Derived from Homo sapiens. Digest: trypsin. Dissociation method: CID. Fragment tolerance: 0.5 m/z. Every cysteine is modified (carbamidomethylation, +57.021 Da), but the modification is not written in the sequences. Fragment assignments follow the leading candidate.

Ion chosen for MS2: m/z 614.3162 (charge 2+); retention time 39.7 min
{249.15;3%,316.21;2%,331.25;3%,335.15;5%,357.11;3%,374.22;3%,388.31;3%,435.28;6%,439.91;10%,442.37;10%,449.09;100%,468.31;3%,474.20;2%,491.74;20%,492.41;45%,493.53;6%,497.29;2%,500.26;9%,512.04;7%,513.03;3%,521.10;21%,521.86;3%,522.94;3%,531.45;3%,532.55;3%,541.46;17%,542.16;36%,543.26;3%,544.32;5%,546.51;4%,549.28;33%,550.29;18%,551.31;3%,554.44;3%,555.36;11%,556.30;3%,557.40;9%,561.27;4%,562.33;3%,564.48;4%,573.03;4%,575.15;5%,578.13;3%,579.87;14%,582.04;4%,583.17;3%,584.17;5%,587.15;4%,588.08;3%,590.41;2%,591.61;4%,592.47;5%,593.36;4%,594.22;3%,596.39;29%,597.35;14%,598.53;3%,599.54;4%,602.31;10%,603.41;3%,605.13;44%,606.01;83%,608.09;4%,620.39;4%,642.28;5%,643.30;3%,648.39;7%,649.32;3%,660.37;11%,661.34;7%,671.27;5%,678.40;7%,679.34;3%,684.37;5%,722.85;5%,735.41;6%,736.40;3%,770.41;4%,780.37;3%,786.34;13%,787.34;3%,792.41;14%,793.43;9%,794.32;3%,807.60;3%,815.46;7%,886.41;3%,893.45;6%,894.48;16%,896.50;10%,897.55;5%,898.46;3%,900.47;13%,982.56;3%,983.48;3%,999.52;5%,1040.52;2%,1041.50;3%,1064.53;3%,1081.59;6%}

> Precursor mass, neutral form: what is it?
1226.618 Da = 2 × (m/z − 1.00728).

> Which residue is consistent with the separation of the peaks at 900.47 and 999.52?
The gap amounts to 99.05; the matching residue is valine (V) at residue mass 99.07.

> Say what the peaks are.
prec-H2O^2 605.13 | b7 or y7 786.34 | y8 900.47 | y4 442.37 | y9^2 500.26 | y5 557.40 | b10 1081.59 | y9 999.52 | b10-NH3 1064.53

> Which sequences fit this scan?
* LDVNDNDPVVK 0.90

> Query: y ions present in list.
y4, y5, y8 and y9.

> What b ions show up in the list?
b10.

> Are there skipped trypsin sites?
None present.